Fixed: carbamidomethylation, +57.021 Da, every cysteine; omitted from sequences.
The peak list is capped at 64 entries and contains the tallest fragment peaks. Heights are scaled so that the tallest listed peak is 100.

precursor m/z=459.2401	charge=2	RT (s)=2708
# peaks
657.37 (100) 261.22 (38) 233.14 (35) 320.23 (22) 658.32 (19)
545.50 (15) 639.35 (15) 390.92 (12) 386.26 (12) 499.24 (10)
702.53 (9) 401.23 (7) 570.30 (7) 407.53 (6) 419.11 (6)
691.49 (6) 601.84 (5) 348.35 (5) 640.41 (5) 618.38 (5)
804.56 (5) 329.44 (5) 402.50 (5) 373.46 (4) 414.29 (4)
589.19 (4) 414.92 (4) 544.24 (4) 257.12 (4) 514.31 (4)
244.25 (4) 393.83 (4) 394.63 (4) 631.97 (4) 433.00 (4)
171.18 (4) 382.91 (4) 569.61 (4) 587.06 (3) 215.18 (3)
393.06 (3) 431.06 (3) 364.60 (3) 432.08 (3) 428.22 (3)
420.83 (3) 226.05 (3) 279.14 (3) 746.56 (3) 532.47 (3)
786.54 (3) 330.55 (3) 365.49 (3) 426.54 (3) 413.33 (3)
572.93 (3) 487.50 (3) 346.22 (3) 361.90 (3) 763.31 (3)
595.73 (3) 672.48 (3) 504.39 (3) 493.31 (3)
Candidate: [+42.0106]-M[+15.9949]ASPVLNK
ID confidence: uncertain, 55%
Lower-ranked matches: other [uncertain, 45%]
Measured neutral mass: 916.466 Da
Annotated peaks:
ion	m/z
a2	233.14
y2 or b2	261.22
a3	320.23
b5	544.24
b6-H2O or y6-H2O	639.35
y6 or b6	657.37

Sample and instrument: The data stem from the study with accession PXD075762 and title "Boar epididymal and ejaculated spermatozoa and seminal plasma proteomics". Sample origin: Sus scrofa domesticus. The sample: strain: Pietrain; material: ejaculated spermatozoa; health: mature fertile; fraction: gel band 3; extract: SDS extraction, SDS-PAGE in-gel tryptic digest. Digestion of the proteins employed trypsin. Note that the data were acquired on LTQ Orbitrap Velos with CID fragmentation. Fragment m/z values are accurate only to about 0.5.